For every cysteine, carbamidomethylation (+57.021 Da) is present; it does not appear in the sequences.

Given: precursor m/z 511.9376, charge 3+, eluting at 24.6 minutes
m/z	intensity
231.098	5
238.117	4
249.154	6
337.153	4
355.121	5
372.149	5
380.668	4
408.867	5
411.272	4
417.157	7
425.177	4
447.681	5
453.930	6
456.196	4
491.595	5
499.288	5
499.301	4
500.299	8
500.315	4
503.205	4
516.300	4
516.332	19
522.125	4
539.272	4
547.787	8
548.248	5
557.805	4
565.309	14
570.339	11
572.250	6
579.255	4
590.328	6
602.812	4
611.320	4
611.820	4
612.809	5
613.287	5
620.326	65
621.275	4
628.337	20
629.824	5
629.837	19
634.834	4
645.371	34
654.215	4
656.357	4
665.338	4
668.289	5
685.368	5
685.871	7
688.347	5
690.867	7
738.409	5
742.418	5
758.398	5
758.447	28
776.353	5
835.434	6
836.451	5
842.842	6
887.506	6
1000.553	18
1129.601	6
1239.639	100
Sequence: YIQENQLENVKR (very high, 99%)
Modified residues: none
Theoretical neutral mass: 1532.7947 Da
Error: -2.4 ppm
Matched intensity: 54%
Bonds covered: 6 of 11
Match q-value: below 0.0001
Residues the ladder does not order: I2-Q3, N5-Q6, N9-R12
Marked peaks: 372.149 -> internal QEN, 499.301 -> y4-17, 516.332 -> y4, 565.309 -> y9^2+, 620.326 -> y10-18^2+, 628.337 -> y5-17, 645.371 -> y5, 685.871 -> y11^2+, 758.447 -> y6, 776.353 -> b6, 1000.553 -> y8, 1129.601 -> y9, 1239.639 -> y10-18

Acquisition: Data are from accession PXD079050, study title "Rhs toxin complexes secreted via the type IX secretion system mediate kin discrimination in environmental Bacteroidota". Sample from Chryseobacterium nematophagum. Sample conditions: material: culture supernatant (secreted proteins); genotype: wild type; time: overnight culture; extract: TCA precipitation. Protease used: trypsin. Mass spectrometer used: timsTOF HT.